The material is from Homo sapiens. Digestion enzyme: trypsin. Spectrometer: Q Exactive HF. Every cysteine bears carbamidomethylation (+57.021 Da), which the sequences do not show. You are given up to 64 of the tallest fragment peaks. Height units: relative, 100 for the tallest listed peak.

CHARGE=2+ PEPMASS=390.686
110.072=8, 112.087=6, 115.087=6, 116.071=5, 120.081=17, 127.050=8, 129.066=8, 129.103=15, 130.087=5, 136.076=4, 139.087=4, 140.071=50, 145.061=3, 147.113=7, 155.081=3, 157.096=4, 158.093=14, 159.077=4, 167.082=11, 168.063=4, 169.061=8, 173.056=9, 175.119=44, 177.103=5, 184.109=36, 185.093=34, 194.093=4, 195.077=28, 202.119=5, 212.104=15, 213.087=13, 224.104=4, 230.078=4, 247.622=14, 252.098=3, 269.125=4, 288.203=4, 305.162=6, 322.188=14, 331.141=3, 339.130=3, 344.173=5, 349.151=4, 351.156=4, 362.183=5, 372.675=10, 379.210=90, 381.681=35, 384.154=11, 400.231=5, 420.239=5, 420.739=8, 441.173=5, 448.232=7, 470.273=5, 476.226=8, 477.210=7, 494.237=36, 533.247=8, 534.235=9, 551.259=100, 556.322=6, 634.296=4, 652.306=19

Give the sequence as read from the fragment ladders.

Charge 2+ and m/z 390.686 put the neutral mass of the precursor at 779.357 Da.

y ions read from the C-terminal end; the starting point is water plus a proton (19.018):
y1 175.119: +156.101 = R
y2 322.188: +147.069 = F
y3 379.210: +57.022 = G
y4 494.237: +115.027 = perhaps D
y5 551.259: +57.022 = G
y6 652.306: +101.047 = T
From the last y ion to the intact peptide (MH+): 128.06 = Q

Putting the steps together: QTG<gap 115.027>GFR. This is not a full sequence.

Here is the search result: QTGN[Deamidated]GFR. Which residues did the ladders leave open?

115.027 = N[Deamidated] (calculated 115.027)
Calculated mass 779.356 Da; observed 779.357 Da.

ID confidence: 0.99
Fragment assignments:
  112.09 imm R-NH3
  120.08 imm F
  145.06 internal GN[Deamidated]-CO
  158.09 y1-NH3
  159.08 internal TG
  173.06 internal GN[Deamidated]
  175.12 y1
  202.12 a2
  212.10 b2-H2O
  213.09 b2-NH3
  230.08 internal GN[Deamidated]G
  247.62 y4^2
  269.13 b3-H2O
  305.16 y2-NH3
  322.19 y2
  362.18 y3-NH3
  379.21 y3
  381.68 prec-H2O^2
  384.15 b4-H2O
  441.17 b5-H2O
  476.23 y4-H2O
  477.21 y4-NH3
  494.24 y4
  534.24 y5-NH3
  551.26 y5
  634.30 y6-H2O
  652.31 y6